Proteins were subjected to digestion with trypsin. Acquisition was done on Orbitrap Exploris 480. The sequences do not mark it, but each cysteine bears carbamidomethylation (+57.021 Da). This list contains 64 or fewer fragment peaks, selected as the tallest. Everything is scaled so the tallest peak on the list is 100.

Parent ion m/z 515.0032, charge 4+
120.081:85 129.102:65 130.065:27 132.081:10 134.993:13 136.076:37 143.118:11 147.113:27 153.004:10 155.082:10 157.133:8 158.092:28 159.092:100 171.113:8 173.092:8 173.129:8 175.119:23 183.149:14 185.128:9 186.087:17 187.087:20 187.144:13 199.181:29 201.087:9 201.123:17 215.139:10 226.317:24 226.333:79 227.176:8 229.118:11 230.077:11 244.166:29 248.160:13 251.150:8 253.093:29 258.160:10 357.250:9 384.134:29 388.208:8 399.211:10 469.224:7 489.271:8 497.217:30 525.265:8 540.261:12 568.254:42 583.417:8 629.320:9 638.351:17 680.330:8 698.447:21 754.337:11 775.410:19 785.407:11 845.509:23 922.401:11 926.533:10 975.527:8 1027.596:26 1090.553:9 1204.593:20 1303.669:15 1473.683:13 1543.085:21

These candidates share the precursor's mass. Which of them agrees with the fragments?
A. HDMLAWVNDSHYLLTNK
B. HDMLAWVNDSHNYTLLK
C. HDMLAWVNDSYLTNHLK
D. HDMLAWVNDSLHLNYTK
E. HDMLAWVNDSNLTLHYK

Which one? D, HDMLAWVNDSLHLNYTK. b and y ions that find a matching peak: 10 for A, 11 for B, 10 for C, 15 for D and 10 for E.

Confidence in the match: very strong, 99%
Fragment matches: {"W immonium": 159.09, "y1-H2O": 129.10, "b5": 568.25, "Y immonium": 136.08, "b4": 497.22, "b2": 253.09, "b3": 384.13, "y1": 147.11, "y10": 1204.59, "y6": 775.41, "y5": 638.35, "y11": 1303.67, "y2": 248.16, "a5": 540.26, "b6": 754.34, "y9": 1090.55, "y6^2": 388.21, "y4": 525.27, "y8": 975.53, "a4": 469.22}
Apparently also in the isolation window: NAFDLLLPK [z=2] - b2 186.09, y2 244.17, y3 357.25, y5 583.42, y6 698.45, y7 845.51